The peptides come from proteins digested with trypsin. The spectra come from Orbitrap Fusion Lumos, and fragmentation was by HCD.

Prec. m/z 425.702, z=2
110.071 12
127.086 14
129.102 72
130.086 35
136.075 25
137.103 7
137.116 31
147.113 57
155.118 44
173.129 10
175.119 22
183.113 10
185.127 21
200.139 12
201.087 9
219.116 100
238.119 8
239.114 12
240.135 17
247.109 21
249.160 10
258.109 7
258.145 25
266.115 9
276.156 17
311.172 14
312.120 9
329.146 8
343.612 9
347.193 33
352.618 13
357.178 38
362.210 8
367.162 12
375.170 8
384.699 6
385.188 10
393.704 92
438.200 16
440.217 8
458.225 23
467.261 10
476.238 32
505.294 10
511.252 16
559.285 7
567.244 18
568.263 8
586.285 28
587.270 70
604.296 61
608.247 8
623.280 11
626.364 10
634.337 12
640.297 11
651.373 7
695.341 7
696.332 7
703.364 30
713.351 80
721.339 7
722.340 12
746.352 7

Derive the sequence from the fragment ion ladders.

From precursor m/z 425.702 and charge 2+, the neutral mass comes to 849.389 Da.

Starting from water plus a proton (19.018), the y series reads from the C-terminus:
y1 147.113: +128.095 = K
y2 276.156: +129.043 = E
y3 347.193: +71.037 = A
y4 476.238: +129.045 = E
y5 604.296: +128.058 = Q
y6 703.364: +99.068 = V
The whole peptide (MH+) lies 147.03 above the last y ion, matching M(+15.99)

b series, read from the N-terminus, beginning at a proton (1.007):
b2 247.109: +246.102 = a mass that would fit M(+15.99) + V
b3 375.170: +128.061 = Q

It matches M[+15.9949]VQEAEK, which is 849.390 Da by calculation.

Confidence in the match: almost certain, 99%
Peak labels: 147.113 -> y_1 +K | 276.156 -> y_2 +E | 347.193 -> y_3 +A | 476.238 -> y_4 +E | 604.296 -> y_5 +Q | 703.364 -> y_6 +V | 247.109 -> b_2 +M[+15.9949]V | 375.170 -> b_3 +Q | 129.102 -> y_1-H2O | 130.086 -> y_1-NH3 | 258.145 -> y_2-H2O | 458.225 -> y_4-H2O | 586.285 -> y_5-H2O | 587.270 -> y_5-NH3 | 183.113 -> b_2-CH4SO | 311.172 -> b_3-CH4SO | 440.217 -> b_4-CH4SO | 511.252 -> b_5-CH4SO | 640.297 -> b_6-CH4SO | 219.116 -> a_2 | 393.704 -> parent-CH4SO++ | 329.146 -> internal QEA | 357.178 -> internal VQE